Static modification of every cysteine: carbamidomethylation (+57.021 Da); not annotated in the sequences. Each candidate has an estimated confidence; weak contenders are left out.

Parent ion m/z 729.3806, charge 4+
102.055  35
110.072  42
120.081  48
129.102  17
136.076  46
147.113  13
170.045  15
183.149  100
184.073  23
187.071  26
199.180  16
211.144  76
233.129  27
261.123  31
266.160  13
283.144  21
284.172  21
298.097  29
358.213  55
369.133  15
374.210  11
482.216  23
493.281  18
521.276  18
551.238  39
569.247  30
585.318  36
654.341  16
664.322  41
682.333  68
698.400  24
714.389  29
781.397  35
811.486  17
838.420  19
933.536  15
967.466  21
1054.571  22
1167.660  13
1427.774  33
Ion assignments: y1 +K (147.113); y2 +H (284.172); y5 +GML (585.318); y6 +L (698.400); y7 +L (811.486); y9 +NE (1054.571); y10 +I (1167.660); y12 +PY (1427.774); y12++ (714.389); b2 +HC (298.097); b3 +A (369.133); b4 +L (482.216); b5 +S (569.247); b6 +L (682.333); b7 +V (781.397); b8 +G (838.420); b9 +E (967.466); y1-H2O (129.102); y2-H2O (266.160); b5-H2O (551.238); b6-H2O (664.322); a6 (654.341); PI-CO internal (183.149); GE internal (187.071); PI internal (211.144); YP-CO internal (233.129); YP internal (261.123); PIF internal (358.213); PYI internal (374.210); PIFY internal (521.276); immonium E (102.055); immonium H (110.072); immonium F (120.081); immonium Y (136.076)
Suggested sequence: HCALSLVGEPIFYPYINELLGMLHK (confidence 0.99)
Mods: only the fixed ones; Theoretical neutral mass: 2913.4921 Da; Precursor mass error: +0.4 ppm; Protein match: tRNA 4-demethylwyosine synthase (AdoMet-dependent) (NCU16769, V5IN64); Neutral mass: 2913.493 Da; Order not fixed by the main ion series: H1-C2, P10-Y13, P14-Y15, N17-E18, G21-L23

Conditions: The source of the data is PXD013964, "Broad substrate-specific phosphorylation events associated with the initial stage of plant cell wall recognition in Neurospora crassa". Organism of origin: Neurospora crassa. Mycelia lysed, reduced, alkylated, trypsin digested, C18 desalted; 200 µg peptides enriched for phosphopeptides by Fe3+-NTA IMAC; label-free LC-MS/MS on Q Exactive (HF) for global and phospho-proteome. Cleaved with trypsin.